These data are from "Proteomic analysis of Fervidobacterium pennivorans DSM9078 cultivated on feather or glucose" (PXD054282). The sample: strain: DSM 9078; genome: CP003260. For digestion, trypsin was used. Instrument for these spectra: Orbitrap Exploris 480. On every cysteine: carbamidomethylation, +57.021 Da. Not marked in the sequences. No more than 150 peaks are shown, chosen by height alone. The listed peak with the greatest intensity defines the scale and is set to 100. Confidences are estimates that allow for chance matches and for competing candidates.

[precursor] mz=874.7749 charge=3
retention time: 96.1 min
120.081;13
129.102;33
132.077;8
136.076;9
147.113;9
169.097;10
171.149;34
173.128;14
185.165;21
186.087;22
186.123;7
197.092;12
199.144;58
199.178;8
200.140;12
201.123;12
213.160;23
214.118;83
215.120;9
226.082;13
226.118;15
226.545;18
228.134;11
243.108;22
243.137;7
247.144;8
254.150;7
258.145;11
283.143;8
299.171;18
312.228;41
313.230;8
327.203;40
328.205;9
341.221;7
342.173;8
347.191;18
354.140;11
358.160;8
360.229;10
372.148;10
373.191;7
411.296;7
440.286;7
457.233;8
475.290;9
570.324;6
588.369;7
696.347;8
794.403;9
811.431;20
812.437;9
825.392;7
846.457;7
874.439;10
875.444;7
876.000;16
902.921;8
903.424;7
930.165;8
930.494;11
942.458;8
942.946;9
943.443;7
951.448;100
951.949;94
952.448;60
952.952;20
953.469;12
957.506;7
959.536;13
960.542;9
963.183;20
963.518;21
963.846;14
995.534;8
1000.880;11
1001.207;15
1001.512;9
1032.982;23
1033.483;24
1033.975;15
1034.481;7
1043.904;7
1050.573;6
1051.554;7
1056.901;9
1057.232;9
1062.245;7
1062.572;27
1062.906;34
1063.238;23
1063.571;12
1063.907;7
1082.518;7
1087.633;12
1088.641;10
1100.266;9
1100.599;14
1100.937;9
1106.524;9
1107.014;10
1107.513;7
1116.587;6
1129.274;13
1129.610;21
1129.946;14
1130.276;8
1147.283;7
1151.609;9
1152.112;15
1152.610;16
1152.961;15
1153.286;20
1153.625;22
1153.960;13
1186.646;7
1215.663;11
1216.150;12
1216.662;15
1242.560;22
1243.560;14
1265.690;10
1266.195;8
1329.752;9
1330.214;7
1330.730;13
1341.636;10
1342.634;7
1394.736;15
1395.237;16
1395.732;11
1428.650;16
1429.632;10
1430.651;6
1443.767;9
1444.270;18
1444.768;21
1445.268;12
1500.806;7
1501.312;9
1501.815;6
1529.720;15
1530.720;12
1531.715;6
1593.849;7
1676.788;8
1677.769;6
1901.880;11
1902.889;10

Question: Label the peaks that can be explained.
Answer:
m/z 696.347: y5
m/z 825.392: y6 +E
m/z 953.469: y7 +K
m/z 1082.518: y8 +E
m/z 1242.560: y9 +C
m/z 1341.636: y10 +V
m/z 1428.650: y11 +S
m/z 1529.720: y12 +T
m/z 1676.788: y13 +F
m/z 902.921: y15²⁺ +GA
m/z 1901.880: y16 +P
m/z 951.448: y16²⁺
m/z 1032.982: y17²⁺ +Y
m/z 1106.524: y18²⁺ +F
m/z 199.144: b2 +VV
m/z 312.228: b3 +L
m/z 411.296: b4 +V
m/z 942.458: y16-H2O²⁺
m/z 942.946: y16-NH3²⁺
m/z 171.149: a2
m/z 226.118: internal PGA
m/z 360.229: internal LVF
m/z 120.081: immonium F
m/z 136.076: immonium Y
m/z 313.230: b3 isotope
m/z 903.424: y15²⁺ isotope
m/z 943.443: y16-NH3²⁺ isotope
m/z 951.949: y16²⁺ isotope
m/z 952.448: y16²⁺ 2nd isotope
m/z 952.952: y16²⁺ 3rd isotope
m/z 1033.483: y17²⁺ isotope
m/z 1243.560: y9 isotope
m/z 1342.634: y10 isotope
m/z 1530.720: y12 isotope
m/z 1531.715: y12 2nd isotope
m/z 1902.889: y16 isotope

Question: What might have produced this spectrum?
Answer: VVLVFYPGAFTSVCEKELCTFR
Estimated probability: 99%

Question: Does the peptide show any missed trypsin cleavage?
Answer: Yes: after K16 (1 in all).

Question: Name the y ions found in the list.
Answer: y5, y6, y7, y8, y9, y10, y11, y12, y13, y15, y16, y17 and y18.

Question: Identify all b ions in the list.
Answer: b2, b3 and b4.

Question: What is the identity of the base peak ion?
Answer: The peak at m/z 951.448 is assigned to y16²⁺, which represents the last 16 residues (PGAFTSVCEKELCTFR), charge 2+.